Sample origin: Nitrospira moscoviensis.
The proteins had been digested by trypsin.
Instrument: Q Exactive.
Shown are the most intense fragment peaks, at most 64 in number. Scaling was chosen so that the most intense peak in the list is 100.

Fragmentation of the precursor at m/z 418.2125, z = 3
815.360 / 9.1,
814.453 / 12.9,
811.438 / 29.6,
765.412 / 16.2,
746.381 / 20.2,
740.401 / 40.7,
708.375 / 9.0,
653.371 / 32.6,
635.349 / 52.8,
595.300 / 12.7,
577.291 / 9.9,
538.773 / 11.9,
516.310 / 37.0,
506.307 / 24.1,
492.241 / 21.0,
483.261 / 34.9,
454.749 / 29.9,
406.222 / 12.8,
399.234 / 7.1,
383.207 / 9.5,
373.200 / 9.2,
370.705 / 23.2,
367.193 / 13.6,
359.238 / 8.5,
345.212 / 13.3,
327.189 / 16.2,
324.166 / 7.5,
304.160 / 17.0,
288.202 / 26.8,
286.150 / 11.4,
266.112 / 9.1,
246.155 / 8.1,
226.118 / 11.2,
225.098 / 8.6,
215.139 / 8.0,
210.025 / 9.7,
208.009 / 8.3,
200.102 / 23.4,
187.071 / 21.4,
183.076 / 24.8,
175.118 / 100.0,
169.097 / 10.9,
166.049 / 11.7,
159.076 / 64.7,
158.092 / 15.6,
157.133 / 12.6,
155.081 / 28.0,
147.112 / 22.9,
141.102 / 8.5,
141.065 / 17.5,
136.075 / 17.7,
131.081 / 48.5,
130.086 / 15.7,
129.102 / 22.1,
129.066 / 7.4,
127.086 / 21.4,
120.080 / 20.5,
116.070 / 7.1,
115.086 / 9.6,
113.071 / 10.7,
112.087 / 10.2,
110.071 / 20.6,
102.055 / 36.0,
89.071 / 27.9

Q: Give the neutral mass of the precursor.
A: Take the m/z, subtract 1.00728, multiply what remains by 3, and you get 1251.616 Da.

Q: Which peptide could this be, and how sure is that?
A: TGEGPASHVLER, probability 0.99

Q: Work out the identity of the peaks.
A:
  102.055 imm(E)
  110.071 imm(H)
  112.087 imm(R-NH3)
  127.086 int(GP-CO)
  131.081 a2
  141.065 b2-H2O
  141.102 int(PA-CO)
  155.081 int(GP)
  158.092 y1-NH3
  159.076 b2
  169.097 int(PA)
  175.118 y1
  187.071 int(GE)
  225.098 int(SH)
  226.118 int(GPA)
  286.150 y2-H2O
  304.160 y2
  324.166 int(SHV)
  327.189 y5++
  370.705 y6++
  399.234 y3-H2O
  406.222 y7++
  454.749 y8++
  483.261 y9++
  516.310 y4
  538.773 y10-H2O++
  653.371 y5
  740.401 y6
  811.438 y7

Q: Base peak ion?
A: mz=175.118; ion=y1; description=the last residue (R), charge 1+

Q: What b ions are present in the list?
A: b2.

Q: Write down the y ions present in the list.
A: y1, y2, y4, y5, y6, y7, y8 and y9.